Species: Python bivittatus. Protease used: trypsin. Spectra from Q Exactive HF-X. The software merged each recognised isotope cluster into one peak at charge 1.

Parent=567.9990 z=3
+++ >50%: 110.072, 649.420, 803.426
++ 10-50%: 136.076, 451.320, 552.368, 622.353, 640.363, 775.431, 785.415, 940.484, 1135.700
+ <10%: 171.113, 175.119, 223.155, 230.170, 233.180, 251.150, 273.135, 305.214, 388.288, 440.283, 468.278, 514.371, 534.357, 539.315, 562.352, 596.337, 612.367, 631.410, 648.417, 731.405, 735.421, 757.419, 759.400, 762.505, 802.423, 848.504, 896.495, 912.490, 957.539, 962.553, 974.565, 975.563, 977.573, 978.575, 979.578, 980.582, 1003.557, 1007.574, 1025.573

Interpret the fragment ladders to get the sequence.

The 3+ precursor at m/z 567.9990 corresponds to a neutral mass of 1700.975 Da.

From the C-terminus, the y series, with water plus one proton (19.018) as its origin:
y1 451.320: +432.302 = K(+304.21)
y2 552.368: +101.048 = T
y3 649.420: +97.052 = P
y4 762.505: +113.085 = L/I
Subtract the last y ion from the whole peptide (MH+): 939.48 = a gap that this step does not resolve

b ions in order from the N-terminus, measured from a proton (1.007):
b1 468.278: +467.271 = Y with the terminal +304.21
b2 539.315: +71.037 = A
b3 640.363: +101.048 = T
b4 803.426: +163.063 = Y
b5 940.484: +137.058 = H

(+304.21)-YATYHIPTK(+304.21), calculated mass 1700.975 Da, is the peptide that was matched. These steps cannot tell L from I.

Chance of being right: 0.99
Assignments:
imm(H) 110.072
imm(Y) 136.076
HI-CO internal 223.155
HI internal 251.150
cleaved tag 305.214
a1+ 440.283
y1+ 451.320
b1+ 468.278
y2-H2O+ 534.357
b2+ 539.315
y2+ 552.368
a3+ 612.367
b3-H2O+ 622.353
y3-H2O+ 631.410
b3+ 640.363
y3+ 649.420
y4+ 762.505
a4+ 775.431
b4-H2O+ 785.415
b4+ 803.426
a5+ 912.490
b5+ 940.484